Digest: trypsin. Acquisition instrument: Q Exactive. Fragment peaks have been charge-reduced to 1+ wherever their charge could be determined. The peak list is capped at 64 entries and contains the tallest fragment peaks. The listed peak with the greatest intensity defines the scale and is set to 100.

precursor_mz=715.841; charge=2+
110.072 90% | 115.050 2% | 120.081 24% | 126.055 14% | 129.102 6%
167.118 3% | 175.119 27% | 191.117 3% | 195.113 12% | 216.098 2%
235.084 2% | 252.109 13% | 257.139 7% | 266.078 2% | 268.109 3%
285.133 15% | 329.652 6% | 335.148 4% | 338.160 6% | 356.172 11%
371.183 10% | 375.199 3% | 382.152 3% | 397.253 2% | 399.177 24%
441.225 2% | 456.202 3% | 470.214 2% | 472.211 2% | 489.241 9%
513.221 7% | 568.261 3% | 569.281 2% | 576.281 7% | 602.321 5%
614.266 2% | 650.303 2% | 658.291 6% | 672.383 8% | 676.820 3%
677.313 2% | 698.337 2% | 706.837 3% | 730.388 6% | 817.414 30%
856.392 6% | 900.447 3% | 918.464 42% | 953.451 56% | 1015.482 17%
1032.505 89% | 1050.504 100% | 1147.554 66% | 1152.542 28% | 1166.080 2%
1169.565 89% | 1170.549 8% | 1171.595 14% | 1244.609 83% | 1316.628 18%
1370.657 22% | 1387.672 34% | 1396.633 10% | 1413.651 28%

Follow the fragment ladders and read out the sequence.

The precursor ion (m/z 715.841, charge 2+) has a neutral mass of 1429.667 Da.

We read the y series from the C-terminus, starting from water plus a proton (19.018):
y1 175.119: +156.101 = R
y3 375.199: +200.080 = a gap (could be A + E, in either order)
y4 489.241: +114.042 = N
y5 602.321: +113.080 = L/I
y6 730.388: +128.067 = Q
y7 817.414: +87.026 = S
y8 918.464: +101.050 = T
y9 1032.505: +114.041 = N
y10 1169.565: +137.060 = H
y11 1316.628: +147.063 = F
The last y ion falls 114.05 short of MH+, which corresponds to possibly N, or G + G

We read the b series from the N-terminus, starting from a proton (1.007):
b ion 115.050: +114.043 = possibly N, or G + G
b ion 399.177: +284.127 = a gap (could be F + H, in either order)
b ion 513.221: +114.044 = N
b ion 614.266: +101.045 = T

These singly charged ions give only part of the sequence: <114.043>FHNTSQLN<200.080>R. L is written for L/I.

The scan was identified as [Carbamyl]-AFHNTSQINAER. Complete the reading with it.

114.043 Da is [Carbamyl]-A, whose residues add up to 114.043.
200.080 Da is AE, whose residues add up to 200.080.
Its calculated mass is 1429.670 Da, and the precursor gives 1429.667.

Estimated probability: 0.85
Marked peaks: [(110.072, "imm. H"), (1169.565, "y10"), (1032.505, "y9"), (918.464, "y8"), (817.414, "y7"), (1152.542, "y10-NH3"), (175.119, "y1"), (120.081, "imm. F"), (399.177, "b3"), (1316.628, "y11"), (1015.482, "y9-NH3"), (285.133, "FH internal"), (252.109, "HN internal"), (371.183, "a3"), (489.241, "y4"), (513.221, "b4"), (257.139, "FH-CO internal"), (576.281, "y10-H2O++"), (730.388, "y6"), (602.321, "y5"), (900.447, "y8-H2O"), (706.837, "precursor-H2O++"), (375.199, "y3"), (650.303, "y11-NH3++"), (216.098, "NT internal"), (614.266, "b5"), (115.050, "b1"), (472.211, "y4-NH3")]